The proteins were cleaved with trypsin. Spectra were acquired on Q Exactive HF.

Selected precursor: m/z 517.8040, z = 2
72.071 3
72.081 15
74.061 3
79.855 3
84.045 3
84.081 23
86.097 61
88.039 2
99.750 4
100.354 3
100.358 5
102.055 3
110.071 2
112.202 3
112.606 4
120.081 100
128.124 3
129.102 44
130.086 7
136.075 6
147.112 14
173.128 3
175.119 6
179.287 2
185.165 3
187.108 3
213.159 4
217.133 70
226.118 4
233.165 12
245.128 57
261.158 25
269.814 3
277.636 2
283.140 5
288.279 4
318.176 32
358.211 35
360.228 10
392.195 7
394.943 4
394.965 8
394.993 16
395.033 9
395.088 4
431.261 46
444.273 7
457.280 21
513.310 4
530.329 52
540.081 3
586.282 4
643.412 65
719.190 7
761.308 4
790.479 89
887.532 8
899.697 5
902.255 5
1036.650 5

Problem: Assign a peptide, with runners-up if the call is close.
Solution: FPFIVIGNK
Confidence: 99%

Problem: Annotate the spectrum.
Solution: 147.112 -> y1 | 261.158 -> y2 | 318.176 -> y3 | 431.261 -> y4 | 530.329 -> y5 | 643.412 -> y6 | 790.479 -> y7 | 887.532 -> y8 | 444.273 -> y8++ | 245.128 -> b2 | 392.195 -> b3 | 129.102 -> y1-H2O | 130.086 -> y1-NH3 | 217.133 -> a2 | 185.165 -> int IV-CO | 213.159 -> int IV | 358.211 -> int PFI | 360.228 -> int FIV | 457.280 -> int PFIV | 72.081 -> Imm-V | 84.081 -> Imm-K-NH3 | 86.097 -> Imm-L/I | 120.081 -> Imm-F

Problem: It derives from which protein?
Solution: Putative rab9 and (G4V6R4), residues 118 to 126.